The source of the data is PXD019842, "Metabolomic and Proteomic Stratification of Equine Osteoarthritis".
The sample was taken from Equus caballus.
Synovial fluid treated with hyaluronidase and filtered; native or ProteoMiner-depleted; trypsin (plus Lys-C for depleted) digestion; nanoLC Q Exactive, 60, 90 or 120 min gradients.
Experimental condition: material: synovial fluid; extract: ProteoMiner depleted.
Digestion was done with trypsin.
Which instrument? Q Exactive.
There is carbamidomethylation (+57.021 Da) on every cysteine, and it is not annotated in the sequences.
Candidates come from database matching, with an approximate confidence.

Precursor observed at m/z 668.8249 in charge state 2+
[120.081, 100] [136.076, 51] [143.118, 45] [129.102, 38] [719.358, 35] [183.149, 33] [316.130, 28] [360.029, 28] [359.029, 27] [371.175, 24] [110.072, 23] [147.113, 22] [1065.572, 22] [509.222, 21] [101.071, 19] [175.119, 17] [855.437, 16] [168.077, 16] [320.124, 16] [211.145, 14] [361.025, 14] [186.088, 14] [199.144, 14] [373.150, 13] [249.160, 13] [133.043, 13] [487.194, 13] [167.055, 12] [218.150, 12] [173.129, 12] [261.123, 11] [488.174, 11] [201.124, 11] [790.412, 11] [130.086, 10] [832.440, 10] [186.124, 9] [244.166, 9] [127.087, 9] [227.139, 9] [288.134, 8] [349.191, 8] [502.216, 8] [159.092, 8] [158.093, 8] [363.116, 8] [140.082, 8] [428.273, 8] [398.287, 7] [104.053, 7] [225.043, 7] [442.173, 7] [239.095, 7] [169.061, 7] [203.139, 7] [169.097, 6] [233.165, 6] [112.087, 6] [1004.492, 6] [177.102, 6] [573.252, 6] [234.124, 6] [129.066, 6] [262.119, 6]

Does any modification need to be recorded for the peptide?
None to report.

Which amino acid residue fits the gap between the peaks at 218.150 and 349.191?
Gap of 131.041 observed, consistent with residue mass 131.040 for methionine (M).

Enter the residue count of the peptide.
The peptide is 12 residues long.

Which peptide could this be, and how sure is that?
QGFGDLPICMAK, probability 0.99

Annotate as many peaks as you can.
imm F: 120.081
y1-H2O: 129.102
y6: 719.358
b3-NH3: 316.130
int PIC: 371.175
y1: 147.113
y4: 509.222
a1: 101.071
b2-H2O: 168.077
int FGD: 320.124
b2: 186.088
b4-NH3: 373.150
imm C(cam): 133.043
b5-H2O: 487.194
y2: 218.150
b5-NH3: 488.174
y2-NH3: 201.124
y1-NH3: 130.086
y7: 832.440
y3: 349.191
int PICM: 502.216
a2: 158.093
int CMA: 363.116
imm M: 104.053
b2-NH3: 169.061
y9: 1004.492
int PICMA: 573.252
int GFG: 262.119

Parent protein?
C-1-tetrahydrofolate synthase, cytoplasmic (MTHFD1, A0A9L0SVF2), residues 855 to 866.

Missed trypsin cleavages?
The peptide contains none.